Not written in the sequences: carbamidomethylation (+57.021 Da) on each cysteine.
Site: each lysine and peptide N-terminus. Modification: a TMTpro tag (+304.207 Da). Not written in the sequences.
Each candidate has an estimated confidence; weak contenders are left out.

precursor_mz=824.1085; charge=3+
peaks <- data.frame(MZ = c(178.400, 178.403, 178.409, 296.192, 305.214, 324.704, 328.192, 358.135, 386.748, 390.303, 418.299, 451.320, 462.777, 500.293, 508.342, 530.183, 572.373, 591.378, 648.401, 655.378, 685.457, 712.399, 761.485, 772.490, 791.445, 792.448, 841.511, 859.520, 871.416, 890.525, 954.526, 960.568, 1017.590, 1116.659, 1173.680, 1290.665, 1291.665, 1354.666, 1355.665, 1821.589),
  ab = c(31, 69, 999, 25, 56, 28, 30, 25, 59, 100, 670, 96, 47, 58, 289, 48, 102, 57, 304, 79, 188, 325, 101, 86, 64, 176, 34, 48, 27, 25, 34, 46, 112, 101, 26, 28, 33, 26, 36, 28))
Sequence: IPGISSTGVGDGGNELGM[Oxidation]GK
Est. probability: 0.99
Modifications: oxidation on M18; Molecular formula: C92[13C]14H178N24[15N]4O36S; Monoisotopic mass: 2469.3030 Da; Precursor error: +0.3 ppm; Cleavages seen: 14 of 19; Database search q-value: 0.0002; Protein: D-glutamate cyclase, mitochondrial (DGLUCY, Q7Z3D6); Location: 470-489; Measured neutral mass: 2469.304 Da
Assignments: y3-CH4SO 2+ = 296.192 | intact tag = 305.214 | y3 2+ = 328.192 | internal-GGNE = 358.135 | a1 = 390.303 | b1 = 418.299 | y1 = 451.320 | y2 = 508.342 | b3 = 572.373 | y3-CH4SO = 591.378 | y4-CH4SO = 648.401 | y3 = 655.378 | b4 = 685.457 | y4 = 712.399 | y5-CH4SO = 761.485 | b5 = 772.490 | b6-H2O = 841.511 | b6 = 859.520 | y6-CH4SO = 890.525 | y6 = 954.526 | b7 = 960.568 | b8 = 1017.590 | b9 = 1116.659 | b10 = 1173.680 | y11-CH4SO = 1290.665 | y11-CH4SO isotope = 1291.665 | y11 = 1354.666 | y11 isotope = 1355.665

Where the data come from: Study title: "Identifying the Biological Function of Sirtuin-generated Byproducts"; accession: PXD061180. The sample comes from Homo sapiens. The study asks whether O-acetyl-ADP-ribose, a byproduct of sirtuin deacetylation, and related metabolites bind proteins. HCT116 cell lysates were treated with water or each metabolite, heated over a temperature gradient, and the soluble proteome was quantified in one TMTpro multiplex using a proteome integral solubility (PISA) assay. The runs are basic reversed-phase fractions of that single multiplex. Sample details: strain: HCT116; material: cell lysate; extract: soluble fraction after 48-58 °C heat gradient; multiplexed treatments: water control, O-acetyl-ADP-ribose, ADP-ribose, nicotinamide, NAD, AMP (1 mM each). Digestion was done with trypsin. The measurements used Orbitrap Fusion Lumos as the mass spectrometer and HCD for fragmentation.